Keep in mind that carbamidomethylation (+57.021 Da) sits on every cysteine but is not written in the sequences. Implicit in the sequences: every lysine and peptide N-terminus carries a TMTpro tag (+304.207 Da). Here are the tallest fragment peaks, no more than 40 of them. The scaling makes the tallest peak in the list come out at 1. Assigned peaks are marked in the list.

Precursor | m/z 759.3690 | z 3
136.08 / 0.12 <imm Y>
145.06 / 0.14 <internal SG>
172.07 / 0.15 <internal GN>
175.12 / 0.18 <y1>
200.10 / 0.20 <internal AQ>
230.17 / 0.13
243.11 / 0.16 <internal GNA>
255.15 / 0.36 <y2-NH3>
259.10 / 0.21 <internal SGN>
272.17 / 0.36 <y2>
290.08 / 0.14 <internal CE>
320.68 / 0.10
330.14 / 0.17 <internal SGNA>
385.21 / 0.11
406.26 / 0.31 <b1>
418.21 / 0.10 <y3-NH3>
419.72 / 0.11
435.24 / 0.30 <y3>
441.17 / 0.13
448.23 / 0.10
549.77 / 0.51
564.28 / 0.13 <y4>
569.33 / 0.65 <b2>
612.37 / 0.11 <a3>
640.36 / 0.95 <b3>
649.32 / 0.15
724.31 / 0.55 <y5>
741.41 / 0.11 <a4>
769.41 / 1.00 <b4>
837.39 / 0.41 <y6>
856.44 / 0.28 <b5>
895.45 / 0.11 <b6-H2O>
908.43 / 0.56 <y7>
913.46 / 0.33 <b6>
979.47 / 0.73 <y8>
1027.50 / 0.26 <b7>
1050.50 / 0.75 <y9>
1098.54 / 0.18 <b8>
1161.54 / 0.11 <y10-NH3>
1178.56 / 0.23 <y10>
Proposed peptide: TYAESGNAQAAAICEYPR
Reliability: confident
Chemical formula: C91[13C]7H151N25[15N]2O33S | Mass error: -0.5 ppm | Explained intensity: 89% | Bond coverage: 17 of 17 | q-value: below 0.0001 | Measured neutral mass: 2275.085 Da

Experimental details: Source species: Homo sapiens. enzyme=trypsin. Instrument = Orbitrap Exploris 480; fragmentation = HCD.